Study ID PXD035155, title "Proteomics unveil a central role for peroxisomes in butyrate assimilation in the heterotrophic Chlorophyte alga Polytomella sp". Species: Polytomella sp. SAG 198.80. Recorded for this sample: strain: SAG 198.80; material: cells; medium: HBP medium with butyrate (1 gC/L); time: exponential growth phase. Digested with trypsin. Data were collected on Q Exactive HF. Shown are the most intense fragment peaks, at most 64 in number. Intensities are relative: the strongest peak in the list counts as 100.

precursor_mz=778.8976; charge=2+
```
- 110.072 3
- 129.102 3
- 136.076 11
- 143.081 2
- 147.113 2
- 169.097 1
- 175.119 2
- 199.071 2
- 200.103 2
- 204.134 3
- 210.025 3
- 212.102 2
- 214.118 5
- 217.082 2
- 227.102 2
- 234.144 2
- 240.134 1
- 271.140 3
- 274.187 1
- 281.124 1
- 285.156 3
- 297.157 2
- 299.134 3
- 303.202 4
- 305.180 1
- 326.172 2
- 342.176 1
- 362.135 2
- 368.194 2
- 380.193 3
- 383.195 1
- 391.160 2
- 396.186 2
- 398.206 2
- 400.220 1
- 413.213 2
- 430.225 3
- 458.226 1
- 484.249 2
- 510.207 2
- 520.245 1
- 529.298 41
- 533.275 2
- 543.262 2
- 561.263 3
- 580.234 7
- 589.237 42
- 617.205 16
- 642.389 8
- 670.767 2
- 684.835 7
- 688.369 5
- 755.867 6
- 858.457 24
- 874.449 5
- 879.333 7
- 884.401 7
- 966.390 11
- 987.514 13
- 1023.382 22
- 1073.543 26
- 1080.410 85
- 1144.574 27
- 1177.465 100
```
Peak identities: {"529.298": "y5", "1144.574": "y11", "1073.543": "y10", "858.457": "y8", "214.118": "b3", "303.202": "y3", "285.156": "b4", "271.140": "internal AAQ", "129.102": "y1-H2O", "204.134": "y2", "396.186": "b5-NH3", "484.249": "b6", "143.081": "b2", "147.113": "y1", "326.172": "internal DLP", "413.213": "b5", "342.176": "internal AAAQ", "458.226": "internal QTDL", "383.195": "internal PEVG"}
Proposed sequence: AAAAQASQTDLPEVGK [confident, 99%]
Calculated monoisotopic mass: 1555.7842 Da | Precursor mass error: -2.3 ppm | Share of listed intensity explained: 27% | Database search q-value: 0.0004 | From protein: S1 motif domain-containing protein (PPAR00522_LOCUS9000, A0A7S0UUT8) | Location: 729-744 | Observed mass: 1555.781 Da | Residues whose order the peaks leave open: S7-Q8, T9-L11, P12-E13